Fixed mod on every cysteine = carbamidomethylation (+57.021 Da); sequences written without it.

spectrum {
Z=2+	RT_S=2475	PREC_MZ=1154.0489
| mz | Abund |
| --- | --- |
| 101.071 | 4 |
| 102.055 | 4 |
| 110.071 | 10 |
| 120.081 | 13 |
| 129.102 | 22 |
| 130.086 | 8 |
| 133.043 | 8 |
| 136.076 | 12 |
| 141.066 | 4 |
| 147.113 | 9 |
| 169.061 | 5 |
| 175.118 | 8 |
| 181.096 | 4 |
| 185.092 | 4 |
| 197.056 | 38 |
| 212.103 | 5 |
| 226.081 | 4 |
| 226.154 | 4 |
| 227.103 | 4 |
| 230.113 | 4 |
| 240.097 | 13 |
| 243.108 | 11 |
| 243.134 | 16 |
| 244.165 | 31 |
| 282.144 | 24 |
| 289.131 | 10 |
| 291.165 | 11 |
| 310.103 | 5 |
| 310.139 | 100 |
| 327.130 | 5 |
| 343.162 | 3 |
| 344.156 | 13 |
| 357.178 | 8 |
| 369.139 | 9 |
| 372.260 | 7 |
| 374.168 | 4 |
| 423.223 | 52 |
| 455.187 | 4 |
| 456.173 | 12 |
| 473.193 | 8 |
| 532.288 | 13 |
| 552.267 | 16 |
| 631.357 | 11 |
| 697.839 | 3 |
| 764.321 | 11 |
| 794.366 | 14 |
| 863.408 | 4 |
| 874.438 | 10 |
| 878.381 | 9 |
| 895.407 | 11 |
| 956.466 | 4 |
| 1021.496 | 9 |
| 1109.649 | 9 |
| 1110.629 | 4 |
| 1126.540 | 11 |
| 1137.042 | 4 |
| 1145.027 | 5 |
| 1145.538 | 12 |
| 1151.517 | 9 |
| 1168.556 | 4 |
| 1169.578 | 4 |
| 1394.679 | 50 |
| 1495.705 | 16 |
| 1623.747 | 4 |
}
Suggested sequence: (ac)-DGLLENQTPEFFQDVCKPK (99%)
Elemental formula: C102H155N25O34S; Calculated mass: 2306.0889 Da; Error: -2.4 ppm; Matched intensity: 73%; Bond coverage: 9 of 18; Order not fixed by the main ion series: D1-Q7, P9-F11, Q13-D14
Fragment annotation: b3-H2O 310.139 | b4-H2O 423.223 | y11 1394.679 | b2-H2O 197.056 | y2 244.165 | y1-H2O 129.102 | y12 1495.705 | b5-H2O 552.267 | internal-LE 243.134 | b7-H2O 794.366 | immonium F 120.081 | internal-NQT 344.156 | y4 532.288 | p-NH3++ 1145.538 | b8-H2O 895.407 | internal-PEFFQD 764.321 | internal-NQ 243.108 | y5 631.357 | internal-CK 289.131 | y7 874.438 | y1 147.113 | y8 1021.496 | internal-ENQT 473.193 | y1-NH3 130.086 | immonium C(cam) 133.043 | y3 372.260 | internal-QT-H2O 212.103 | p-H2O++ 1145.027 | internal-PE 227.103 | internal-QT 230.113 | immonium Q 101.071 | internal-PEF 374.168 | y2-H2O 226.154 | immonium E 102.055 | y11++ 697.839 | internal-QDV 343.162

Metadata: This sample is of Homo sapiens origin. Sample details: run type: fraction series; strain: MHCC97H; material: cells; health: hepatocellular carcinoma; method: Q Exactive, data-dependent LC-MS/MS. The experiment used HCD for fragmentation.